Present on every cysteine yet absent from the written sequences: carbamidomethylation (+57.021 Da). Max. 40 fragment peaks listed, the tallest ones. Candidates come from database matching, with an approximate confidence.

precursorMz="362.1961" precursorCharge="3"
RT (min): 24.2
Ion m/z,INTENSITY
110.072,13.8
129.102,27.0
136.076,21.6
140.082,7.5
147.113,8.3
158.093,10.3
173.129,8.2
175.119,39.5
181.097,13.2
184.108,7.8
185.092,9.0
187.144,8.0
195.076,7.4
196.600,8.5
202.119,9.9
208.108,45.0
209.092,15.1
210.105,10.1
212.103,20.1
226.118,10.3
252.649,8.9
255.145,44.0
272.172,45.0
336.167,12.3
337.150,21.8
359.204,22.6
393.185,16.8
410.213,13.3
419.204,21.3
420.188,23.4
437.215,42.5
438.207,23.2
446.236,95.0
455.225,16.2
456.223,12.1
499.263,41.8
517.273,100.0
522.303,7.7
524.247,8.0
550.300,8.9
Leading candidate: QPQTLASSPR, probability 99%
Mods: none | Formula: C45H77N15O16 | Monoisotopic mass: 1083.5673 Da | Precursor error: -0.7 ppm | Matched intensity: 65% | Backbone bonds with an ion: 7 of 9 | From protein: Astacin-like metalloendopeptidase (ASTL, Q6HA08) | Position in protein: 362-371 | Neutral mass: 1083.566 Da | Order taken from the database: Q1-P2, Q3-T4
Matched peaks: y5 at 517.273; y4 at 446.236; b2-18 at 208.108; y2 at 272.172; y2-17 at 255.145; b4-18 at 437.215; y5-18 at 499.263; y1 at 175.119; y3 at 359.204; b3-17 at 337.150; b4 at 455.225; b2-17 at 209.092; b3-18 at 336.167; y1-17 at 158.093; b2 at 226.118; internal-SP at 185.092; b5-18 at 550.300

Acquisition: The sample was taken from Homo sapiens. Cleaved with trypsin. For these spectra the fragmentation method was HCD.